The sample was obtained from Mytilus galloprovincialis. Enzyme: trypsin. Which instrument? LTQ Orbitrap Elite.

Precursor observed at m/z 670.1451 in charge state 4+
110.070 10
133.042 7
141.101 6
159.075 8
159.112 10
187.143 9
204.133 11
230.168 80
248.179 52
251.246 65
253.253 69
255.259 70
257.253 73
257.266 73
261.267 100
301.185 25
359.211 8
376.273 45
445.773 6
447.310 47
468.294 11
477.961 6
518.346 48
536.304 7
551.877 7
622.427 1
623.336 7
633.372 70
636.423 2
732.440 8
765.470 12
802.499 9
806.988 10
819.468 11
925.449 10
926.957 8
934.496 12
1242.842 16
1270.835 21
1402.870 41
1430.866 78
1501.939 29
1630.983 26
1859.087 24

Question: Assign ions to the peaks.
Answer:
Imm-C(cam)	133.042
intact tag	230.168
y1+	376.273
y2+	447.310
y3+	518.346
b4++	551.877
y4+	633.372
y5+	732.440
b8++	765.470
b9-H2O++	806.988
y6+	819.468
y7+	934.496
a6+	1242.842
b6+	1270.835
a7+	1402.870
b7+	1430.866
b9+	1630.983
b11+	1859.087

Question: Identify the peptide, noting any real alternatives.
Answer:
#1 [+229.1629]-K[+229.1629]K[+229.1629]TGPAC[+57.0215]VTLDSVDAAK[+229.1629] 0.99

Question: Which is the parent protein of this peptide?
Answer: Protein disulfide-isomerase (MGAL_10B011470, A0A8B6EJ02), residues 127 to 143; number of other genes with the same peptide: 1.

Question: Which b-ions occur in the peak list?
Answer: b4, b6, b7, b8, b9 and b11.

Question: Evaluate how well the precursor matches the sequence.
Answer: A theoretical m/z of 670.1487 puts the error at -5.3 ppm.